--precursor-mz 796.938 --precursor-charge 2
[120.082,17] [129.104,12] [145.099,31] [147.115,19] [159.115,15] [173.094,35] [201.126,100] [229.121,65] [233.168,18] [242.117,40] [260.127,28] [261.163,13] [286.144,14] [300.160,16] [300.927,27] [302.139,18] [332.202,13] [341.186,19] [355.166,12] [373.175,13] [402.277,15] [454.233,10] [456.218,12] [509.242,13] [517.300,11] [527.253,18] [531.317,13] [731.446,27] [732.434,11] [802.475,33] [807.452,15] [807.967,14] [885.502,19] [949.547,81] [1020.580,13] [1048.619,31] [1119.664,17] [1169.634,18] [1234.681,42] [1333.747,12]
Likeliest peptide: TASVDAVFASIEAALK, 99%
PTMs: none
From protein: DNA-binding protein HU (KII88_07705, A0AB35G0M5)
Location: 23-38
Protein's organism: Leuconostoc gelidum
Peptide ends: one end was not made by the enzyme
Ion assignments:
[120.082,17](imm. F) [129.104,12](y(1)-H2O) [145.099,31](a(2)) [147.115,19](y(1)) [159.115,15](?) [173.094,35](b(2)) [201.126,100](int. SI) [229.121,65](?) [233.168,18](?) [242.117,40](b(3)-H2O) [260.127,28](b(3)) [261.163,13](?) [286.144,14](int. VDA) [300.160,16](?) [300.927,27](?) [302.139,18](int. SVD) [332.202,13](?) [341.186,19](b(4)-H2O) [355.166,12](?) [373.175,13](int. ASVD) [402.277,15](y(4)) [454.233,10](?) [456.218,12](b(5)-H2O) [509.242,13](?) [517.300,11](?) [527.253,18](b(6)-H2O) [531.317,13](y(5)) [731.446,27](y(7)) [732.434,11](?) [802.475,33](y(8)) [807.452,15](?) [807.967,14](?) [885.502,19](?) [949.547,81](y(9)) [1020.580,13](?) [1048.619,31](y(10)) [1119.664,17](y(11)) [1169.634,18](?) [1234.681,42](y(12)) [1333.747,12](y(13))

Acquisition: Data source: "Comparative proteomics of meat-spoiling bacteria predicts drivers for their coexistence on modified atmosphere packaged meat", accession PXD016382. Conditions of this sample: material: bacterial cells; medium: meat simulation medium; time: exponential growth phase. The proteins were cleaved with trypsin. Fragment spectra were generated by HCD and measured on Q Exactive HF-X.